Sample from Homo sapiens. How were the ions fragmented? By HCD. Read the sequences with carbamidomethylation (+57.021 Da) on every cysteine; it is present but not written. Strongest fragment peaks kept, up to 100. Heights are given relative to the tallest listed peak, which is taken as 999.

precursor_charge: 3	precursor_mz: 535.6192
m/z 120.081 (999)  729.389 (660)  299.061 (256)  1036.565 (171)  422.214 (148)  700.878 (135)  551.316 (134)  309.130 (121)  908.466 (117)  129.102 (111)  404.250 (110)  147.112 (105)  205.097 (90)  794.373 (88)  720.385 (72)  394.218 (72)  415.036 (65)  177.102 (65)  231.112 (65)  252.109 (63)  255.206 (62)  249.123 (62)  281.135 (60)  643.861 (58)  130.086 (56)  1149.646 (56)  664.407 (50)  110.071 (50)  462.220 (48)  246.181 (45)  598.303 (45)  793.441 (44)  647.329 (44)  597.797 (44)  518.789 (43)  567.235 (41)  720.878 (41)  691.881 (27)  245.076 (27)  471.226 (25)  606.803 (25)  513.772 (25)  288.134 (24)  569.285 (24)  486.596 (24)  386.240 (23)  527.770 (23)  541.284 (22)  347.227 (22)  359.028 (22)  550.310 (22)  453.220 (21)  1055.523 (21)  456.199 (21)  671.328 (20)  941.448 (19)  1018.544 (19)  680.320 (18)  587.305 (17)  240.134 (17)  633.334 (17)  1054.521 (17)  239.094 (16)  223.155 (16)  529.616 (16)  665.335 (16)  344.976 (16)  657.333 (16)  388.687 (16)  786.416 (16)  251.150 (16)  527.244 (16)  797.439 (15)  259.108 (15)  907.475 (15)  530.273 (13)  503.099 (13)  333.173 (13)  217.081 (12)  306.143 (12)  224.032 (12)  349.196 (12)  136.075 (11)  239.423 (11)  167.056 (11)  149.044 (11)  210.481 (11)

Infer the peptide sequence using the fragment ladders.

In neutral form, the 3+ precursor at m/z 535.6192 has a mass of 1603.836 Da.

The y series is read from the C-terminus and starts from water plus a proton (19.018):
y1 147.112: +128.094 = K
y2 246.181: +99.069 = V
y3 347.227: +101.046 = T
y4 404.250: +57.023 = G
y5 551.316: +147.066 = F
y6 664.407: +113.091 = L/I
y7 793.441: +129.034 = E
y8 908.466: +115.025 = D
y9 1036.565: +128.099 = K
y10 1149.646: +113.081 = L/I
The whole peptide (MH+) lies 455.20 above the last y ion, matching a gap (residues unknown)

Here is the b series, read from the N-terminus and starting from a proton (1.007):
b2 205.097: +204.090 = tentatively F + G, order unknown
b? 456.199: +251.102 = tentatively H + N, order unknown
b? 569.285: +113.086 = L/I
b? 941.448: +372.163 = maybe W + W
b? 1054.521: +113.073 = L/I

So far the sequence reads (204.090 Da)(251.102 Da)LKDELFGTVK, with masses in place of the unread parts. Each L may be isoleucine.

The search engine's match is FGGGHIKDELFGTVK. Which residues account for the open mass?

204.090: FG, 204.090 by calculation
251.102: GGH, 251.102 by calculation
The peptide's calculated mass is 1603.836 Da.

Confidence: high
Peak identities: y1 = 147.112, y2 = 246.181, y3 = 347.227, y4 = 404.250, y5 = 551.316, y6 = 664.407, y7 = 793.441, y8 = 908.466, y9 = 1036.565, y9++ = 518.789, y10 = 1149.646, y11++ = 643.861, y13++ = 700.878, y14++ = 729.389, y14+++ = 486.596, b2 = 205.097, b5 = 456.199, b6 = 569.285, b7++ = 349.196, b9 = 941.448, b9++ = 471.226, b10 = 1054.521, b10++ = 527.770, y1-H2O = 129.102, y1-NH3 = 130.086, y4-H2O = 386.240, y9-H2O = 1018.544, y13-H2O++ = 691.881, y14-H2O++ = 720.385, b9-H2O++ = 462.220, b13-H2O++ = 671.328, b14-H2O++ = 720.878, a2 = 177.102, a6 = 541.284, precursor-H2O+++ = 529.616, int DE-CO = 217.081, int HI-CO = 223.155, int DE = 245.076, int HI = 251.150, int GGH = 252.109, int FGT-H2O = 288.134, int FGT = 306.143, int GGGH = 309.130, imm. H = 110.071, imm. F = 120.081, b10 isotope = 1055.523